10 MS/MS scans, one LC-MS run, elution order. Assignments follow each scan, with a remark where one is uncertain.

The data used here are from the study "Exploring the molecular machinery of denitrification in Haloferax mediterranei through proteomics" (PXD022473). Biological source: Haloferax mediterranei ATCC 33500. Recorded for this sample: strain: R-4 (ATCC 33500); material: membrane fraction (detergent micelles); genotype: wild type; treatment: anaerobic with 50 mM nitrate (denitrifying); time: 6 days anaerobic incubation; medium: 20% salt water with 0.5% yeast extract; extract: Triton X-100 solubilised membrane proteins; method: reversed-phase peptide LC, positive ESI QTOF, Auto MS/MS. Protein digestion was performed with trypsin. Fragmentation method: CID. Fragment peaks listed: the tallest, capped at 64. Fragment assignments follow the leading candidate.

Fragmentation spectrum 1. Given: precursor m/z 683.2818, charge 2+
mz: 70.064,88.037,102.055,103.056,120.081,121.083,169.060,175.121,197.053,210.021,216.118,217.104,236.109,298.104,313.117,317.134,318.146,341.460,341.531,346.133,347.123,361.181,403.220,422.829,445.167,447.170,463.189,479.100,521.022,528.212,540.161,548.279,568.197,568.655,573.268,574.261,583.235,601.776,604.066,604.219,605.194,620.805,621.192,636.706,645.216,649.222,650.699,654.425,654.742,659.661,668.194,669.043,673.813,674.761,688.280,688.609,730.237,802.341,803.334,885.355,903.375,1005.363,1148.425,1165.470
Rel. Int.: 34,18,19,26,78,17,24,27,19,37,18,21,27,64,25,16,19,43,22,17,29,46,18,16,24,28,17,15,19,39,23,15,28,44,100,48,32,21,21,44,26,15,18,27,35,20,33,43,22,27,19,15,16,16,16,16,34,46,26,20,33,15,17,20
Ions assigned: {"y1 +R": 175.12, "y3 +GE": 361.18, "y5 +PD": 573.27, "y6 +D": 688.28, "y7 +N": 802.34, "y8 +T": 903.38, "y10 +DF": 1165.47, "y10(2+)": 583.24, "b4": 463.19, "b9": 1005.36, "y8-18": 885.36, "y10-17": 1148.43, "b3-18": 298.10, "b4-18": 445.17, "a1": 102.06, "precursor-17(2+)": 674.76, "immonium P": 70.06, "immonium D": 88.04, "immonium F": 120.08, "immonium F 13C": 121.08}
Potential peptides: {"EADFTNDPDGER": 0.99}
Molecular formula: C55H80N16O25
Observed mass: 1364.549 Da

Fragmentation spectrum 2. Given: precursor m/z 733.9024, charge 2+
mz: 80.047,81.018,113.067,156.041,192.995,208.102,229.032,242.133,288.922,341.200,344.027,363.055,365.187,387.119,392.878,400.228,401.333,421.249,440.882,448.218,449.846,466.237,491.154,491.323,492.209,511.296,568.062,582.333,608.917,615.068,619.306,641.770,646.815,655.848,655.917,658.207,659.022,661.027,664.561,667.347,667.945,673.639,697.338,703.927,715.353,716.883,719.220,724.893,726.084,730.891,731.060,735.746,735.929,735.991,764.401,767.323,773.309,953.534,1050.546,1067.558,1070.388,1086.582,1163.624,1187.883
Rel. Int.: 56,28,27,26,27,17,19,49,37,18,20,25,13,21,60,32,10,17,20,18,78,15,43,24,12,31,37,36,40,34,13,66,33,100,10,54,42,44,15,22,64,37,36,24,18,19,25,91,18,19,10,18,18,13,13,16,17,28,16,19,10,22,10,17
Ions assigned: {"y3 +QPR": 400.23, "y10": 1163.62, "b9": 1067.56, "b9-17": 1050.55, "precursor-18(2+)": 724.89}
Potential peptides: {"FRPAIRPNDQPR": 0.60}
Observed mass: 1465.790 Da

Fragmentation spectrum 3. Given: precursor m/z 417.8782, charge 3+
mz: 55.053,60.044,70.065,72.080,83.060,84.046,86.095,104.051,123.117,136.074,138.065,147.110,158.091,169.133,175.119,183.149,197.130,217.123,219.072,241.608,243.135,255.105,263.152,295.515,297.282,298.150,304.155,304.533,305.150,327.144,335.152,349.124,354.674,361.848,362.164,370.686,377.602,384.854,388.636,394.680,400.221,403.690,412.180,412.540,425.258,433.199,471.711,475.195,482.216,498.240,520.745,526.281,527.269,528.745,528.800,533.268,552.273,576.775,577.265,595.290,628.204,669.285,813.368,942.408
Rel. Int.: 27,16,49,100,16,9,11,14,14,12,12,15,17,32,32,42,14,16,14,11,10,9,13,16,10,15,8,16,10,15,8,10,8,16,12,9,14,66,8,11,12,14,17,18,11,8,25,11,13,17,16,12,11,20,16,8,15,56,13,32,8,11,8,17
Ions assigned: {"y1 +R": 175.12, "y4 +GHE": 498.24, "y5 +P": 595.29, "y5(2+)": 298.15, "y7 +SM": 813.37, "y8 +E": 942.41, "y8(2+)": 471.71, "y10(2+) +PI": 576.78, "y10(3+)": 384.85, "b2 +VP": 197.13, "b5 +IES": 526.28, "y1-17": 158.09, "a2": 169.13, "immonium S": 60.04, "immonium P": 70.07, "immonium V": 72.08, "immonium E-18": 84.05, "immonium L/I": 86.10, "immonium M": 104.05}
Potential peptides: {"VPIESMPGHER": 0.99}
Molecular formula: C53H86N16O17S
Observed mass: 1250.613 Da

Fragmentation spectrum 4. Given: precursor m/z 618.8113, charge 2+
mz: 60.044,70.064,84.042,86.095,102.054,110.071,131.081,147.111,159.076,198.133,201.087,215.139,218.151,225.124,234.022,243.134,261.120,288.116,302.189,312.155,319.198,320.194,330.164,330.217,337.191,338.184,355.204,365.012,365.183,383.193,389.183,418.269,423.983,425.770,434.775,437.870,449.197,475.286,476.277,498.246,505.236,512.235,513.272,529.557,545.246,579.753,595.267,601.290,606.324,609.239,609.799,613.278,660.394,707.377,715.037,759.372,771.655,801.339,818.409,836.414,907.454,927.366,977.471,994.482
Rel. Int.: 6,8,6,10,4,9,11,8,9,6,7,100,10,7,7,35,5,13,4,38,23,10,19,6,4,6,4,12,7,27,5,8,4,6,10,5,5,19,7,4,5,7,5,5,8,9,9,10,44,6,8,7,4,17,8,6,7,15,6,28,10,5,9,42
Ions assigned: {"y1 +K": 147.11, "y2 +A": 218.15, "y3 +T": 319.20, "y4 +V": 418.27, "y5 +G": 475.29, "y6 +M": 606.32, "y7 +T": 707.38, "y8 +E": 836.41, "y9 +A": 907.45, "y10 +S": 994.48, "b2 +EL": 243.13, "b3 +S": 330.16, "y8-18": 818.41, "y10-17": 977.47, "b2-18": 225.12, "b3-18": 312.16, "b4-18": 383.19, "b5-18": 512.24, "b6-18": 613.28, "b8-18": 801.34, "a1": 102.05, "a2": 215.14, "precursor-18(2+)": 609.80, "internal SA-28": 131.08, "internal SA": 159.08, "internal AE": 201.09, "internal SAE": 288.12, "internal TMGV": 389.18, "immonium S": 60.04, "immonium L/I": 86.10}
Potential peptides: {"ELSAETMGVTAK": 0.99}
Molecular formula: C51H89N13O20S
Observed mass: 1235.608 Da

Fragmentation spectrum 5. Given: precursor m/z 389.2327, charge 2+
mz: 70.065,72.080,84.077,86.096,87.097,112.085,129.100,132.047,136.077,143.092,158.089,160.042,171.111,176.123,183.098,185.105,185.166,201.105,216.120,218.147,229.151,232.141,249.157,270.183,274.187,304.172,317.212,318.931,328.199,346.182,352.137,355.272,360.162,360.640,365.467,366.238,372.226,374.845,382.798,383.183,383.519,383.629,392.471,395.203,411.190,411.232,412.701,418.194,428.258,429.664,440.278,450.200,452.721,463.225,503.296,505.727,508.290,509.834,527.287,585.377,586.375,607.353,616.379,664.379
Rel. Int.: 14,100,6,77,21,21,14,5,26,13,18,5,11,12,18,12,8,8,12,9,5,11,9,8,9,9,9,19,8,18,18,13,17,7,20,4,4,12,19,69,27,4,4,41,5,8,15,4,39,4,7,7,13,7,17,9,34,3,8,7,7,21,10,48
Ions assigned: {"y3 +GYR": 395.20, "y4 +L": 508.29, "y5 +V": 607.35, "y6 +G": 664.38, "b2 +IG": 171.11, "b3 +V": 270.18, "b5 +LG": 440.28, "immonium V": 72.08, "immonium L/I": 86.10, "immonium R-17": 112.09, "immonium Y": 136.08}
Potential peptides: {"IGVLGYR": 0.99}
Molecular formula: C36H60N10O9
Observed mass: 776.451 Da

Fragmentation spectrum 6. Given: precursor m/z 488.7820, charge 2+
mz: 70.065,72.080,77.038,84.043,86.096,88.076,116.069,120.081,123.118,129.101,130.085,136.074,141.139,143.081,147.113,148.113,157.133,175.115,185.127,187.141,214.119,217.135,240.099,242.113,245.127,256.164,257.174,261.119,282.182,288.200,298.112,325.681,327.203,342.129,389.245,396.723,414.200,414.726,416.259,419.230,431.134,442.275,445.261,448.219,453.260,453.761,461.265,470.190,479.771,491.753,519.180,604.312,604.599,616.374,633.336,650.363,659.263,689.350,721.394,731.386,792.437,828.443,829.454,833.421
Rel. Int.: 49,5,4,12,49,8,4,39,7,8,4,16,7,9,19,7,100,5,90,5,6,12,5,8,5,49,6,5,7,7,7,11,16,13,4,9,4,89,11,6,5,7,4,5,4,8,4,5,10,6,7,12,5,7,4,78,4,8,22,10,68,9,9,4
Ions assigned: {"y1 +R": 175.12, "y2 +L": 288.20, "y3 +Q": 416.26, "y5 +YA": 650.36, "y5(2+)": 325.68, "y6 +A": 721.39, "y7 +A": 792.44, "y7(2+)": 396.72, "y8(2+) +L": 453.26, "b2 +AL": 185.13, "b3 +A": 256.16, "b4 +A": 327.20, "b7 +YAQ": 689.35, "y5-17": 633.34, "a2": 157.13, "precursor-18(2+)": 479.77, "internal AA": 143.08, "internal LAAY": 419.23, "immonium Q-17": 84.04, "immonium L/I": 86.10, "immonium Y": 136.07}
Potential peptides: {"ALAAYAQLR": 0.99}
Molecular formula: C44H73N13O12
Observed mass: 975.549 Da

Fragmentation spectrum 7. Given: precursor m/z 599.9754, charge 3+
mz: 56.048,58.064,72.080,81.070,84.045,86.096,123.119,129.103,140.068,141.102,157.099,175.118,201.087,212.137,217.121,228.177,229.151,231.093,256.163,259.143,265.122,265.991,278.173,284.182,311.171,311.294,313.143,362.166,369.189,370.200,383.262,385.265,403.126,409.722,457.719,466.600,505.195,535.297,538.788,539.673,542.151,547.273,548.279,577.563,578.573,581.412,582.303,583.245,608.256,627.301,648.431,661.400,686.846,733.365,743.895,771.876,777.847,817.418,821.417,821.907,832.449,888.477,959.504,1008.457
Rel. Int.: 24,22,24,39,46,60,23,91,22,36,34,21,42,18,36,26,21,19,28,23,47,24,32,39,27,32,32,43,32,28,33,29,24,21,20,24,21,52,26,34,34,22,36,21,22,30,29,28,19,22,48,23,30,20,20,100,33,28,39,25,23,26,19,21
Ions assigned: {"y1 +R": 175.12, "y7(2+)": 362.17, "y10 +PST": 1008.46, "y15(2+)": 771.88, "y16(2+) +V": 821.42, "b2 +GV": 157.10, "b3 +V": 256.16, "y2-17": 259.14, "a2": 129.10, "immonium V": 72.08, "immonium L/I": 86.10}
Potential peptides: {"GVVGNIHLPSTSGTDSTR": 0.90}
Molecular formula: C74H124N24O28
Observed mass: 1796.904 Da

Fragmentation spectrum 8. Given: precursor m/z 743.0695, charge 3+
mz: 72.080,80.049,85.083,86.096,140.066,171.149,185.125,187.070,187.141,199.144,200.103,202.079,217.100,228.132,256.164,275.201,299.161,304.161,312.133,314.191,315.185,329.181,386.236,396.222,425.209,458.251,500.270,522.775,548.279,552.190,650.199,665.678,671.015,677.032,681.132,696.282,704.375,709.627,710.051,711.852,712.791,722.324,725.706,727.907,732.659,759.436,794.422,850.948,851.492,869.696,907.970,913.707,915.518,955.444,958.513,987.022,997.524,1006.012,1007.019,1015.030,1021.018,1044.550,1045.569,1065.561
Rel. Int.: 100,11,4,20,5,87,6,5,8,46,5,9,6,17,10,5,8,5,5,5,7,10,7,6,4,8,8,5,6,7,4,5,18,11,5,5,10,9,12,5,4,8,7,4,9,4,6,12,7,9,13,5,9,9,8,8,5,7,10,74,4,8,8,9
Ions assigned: {"y2 +ER": 304.16, "y6": 759.44, "y8 +GV": 915.52, "y9 +E": 1044.55, "y15(2+)": 850.95, "y19(2+)": 1015.03, "b2 +VV": 199.14, "b3 +G": 256.16, "y13-18(2+)": 727.91, "y19-18(2+)": 1006.01, "b5-18": 396.22, "a2": 171.15, "internal EG": 187.07, "internal IN": 228.13, "internal TIN": 329.18, "immonium V": 72.08, "immonium L/I": 86.10}
Potential peptides: {"VVGGTINNSELVEGVIVDKER": 0.90}
Molecular formula: C95H163N27O34
Observed mass: 2226.187 Da

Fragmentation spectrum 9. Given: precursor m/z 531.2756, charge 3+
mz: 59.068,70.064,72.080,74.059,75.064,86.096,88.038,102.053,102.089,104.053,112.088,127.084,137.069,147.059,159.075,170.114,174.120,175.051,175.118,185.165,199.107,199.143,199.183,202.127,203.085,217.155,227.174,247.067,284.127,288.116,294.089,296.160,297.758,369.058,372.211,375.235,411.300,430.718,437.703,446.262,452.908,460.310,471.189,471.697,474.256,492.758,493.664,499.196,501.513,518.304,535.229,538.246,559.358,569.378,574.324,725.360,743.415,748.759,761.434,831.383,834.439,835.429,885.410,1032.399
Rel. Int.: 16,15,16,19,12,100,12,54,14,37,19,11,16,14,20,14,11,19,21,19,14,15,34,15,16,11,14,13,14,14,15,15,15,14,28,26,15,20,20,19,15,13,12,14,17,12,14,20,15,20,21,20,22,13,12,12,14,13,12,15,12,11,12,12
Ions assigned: {"y1 +R": 175.12, "y4 +MIV": 518.30, "y7 +AAT": 761.43, "b8": 831.38, "y7-18": 743.42, "y7-18(2+)": 372.21, "b3-18": 296.16, "a1": 102.05, "immonium V": 72.08, "immonium T": 74.06, "immonium L/I": 86.10, "immonium M": 104.05, "immonium R-17": 112.09}
Potential peptides: {"EAIESATEAATMIVR": 0.60}
Observed mass: 1590.805 Da

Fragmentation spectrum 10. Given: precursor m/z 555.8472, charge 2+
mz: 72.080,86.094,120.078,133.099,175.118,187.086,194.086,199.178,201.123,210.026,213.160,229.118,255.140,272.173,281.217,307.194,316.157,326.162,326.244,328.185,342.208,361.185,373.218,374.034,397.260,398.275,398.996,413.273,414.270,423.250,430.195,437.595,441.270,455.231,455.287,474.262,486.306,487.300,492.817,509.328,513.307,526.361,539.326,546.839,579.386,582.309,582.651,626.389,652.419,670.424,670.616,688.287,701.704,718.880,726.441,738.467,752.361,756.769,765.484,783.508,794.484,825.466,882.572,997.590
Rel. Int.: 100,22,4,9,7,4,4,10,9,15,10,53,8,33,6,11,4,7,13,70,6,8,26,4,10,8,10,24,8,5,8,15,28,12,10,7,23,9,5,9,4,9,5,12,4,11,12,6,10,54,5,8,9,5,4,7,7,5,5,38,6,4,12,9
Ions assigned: {"y1 +R": 175.12, "y2 +P": 272.17, "y3 +T": 373.22, "y4 +L": 486.31, "y6 +IA": 670.42, "y7 +L": 783.51, "y8 +V": 882.57, "y9 +D": 997.59, "b2 +LD": 229.12, "b3 +V": 328.19, "b4 +L": 441.27, "b7 +IAL": 738.47, "y2-17": 255.14, "y5-18": 539.33, "y6-18": 652.42, "y7-18": 765.48, "a2": 201.12, "a4": 413.27, "precursor-18(2+)": 546.84, "internal VL": 213.16, "internal VLI": 326.24, "immonium V": 72.08, "immonium L/I": 86.09}
Potential peptides: {"LDVLIALTPR": 0.99}
Molecular formula: C51H91N13O14
Observed mass: 1109.680 Da